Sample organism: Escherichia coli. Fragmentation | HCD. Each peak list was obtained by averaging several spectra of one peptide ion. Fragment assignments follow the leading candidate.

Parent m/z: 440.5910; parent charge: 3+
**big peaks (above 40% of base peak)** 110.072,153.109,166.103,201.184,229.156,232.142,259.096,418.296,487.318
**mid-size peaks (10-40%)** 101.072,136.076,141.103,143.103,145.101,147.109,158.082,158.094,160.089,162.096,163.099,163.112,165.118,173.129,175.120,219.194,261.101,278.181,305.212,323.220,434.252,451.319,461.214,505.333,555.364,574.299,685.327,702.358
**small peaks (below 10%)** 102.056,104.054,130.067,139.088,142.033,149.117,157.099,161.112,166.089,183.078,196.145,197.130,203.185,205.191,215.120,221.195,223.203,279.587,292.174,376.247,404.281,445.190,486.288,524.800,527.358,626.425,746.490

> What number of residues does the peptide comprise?
A total of 9 residues.

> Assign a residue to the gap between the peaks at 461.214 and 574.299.
Difference 113.085, in line with leucine or isoleucine (L/I) (residue mass 113.084).

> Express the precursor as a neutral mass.
1318.751 Da, the result of (m/z minus 1.00728) times 3.

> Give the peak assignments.
m/z 101.072: imm Q
m/z 158.094: y1-NH3
m/z 175.120: y1
m/z 232.142: y2
m/z 305.212: whole tag
m/z 418.296: b1
m/z 461.214: y4
m/z 487.318: b2-H2O
m/z 505.333: b2
m/z 574.299: y5
m/z 685.327: y6-NH3
m/z 702.358: y6

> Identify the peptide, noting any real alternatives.
[+304.2054]-ISIQLNDGR, near certain, 99%

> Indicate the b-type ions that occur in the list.
b1 and b2.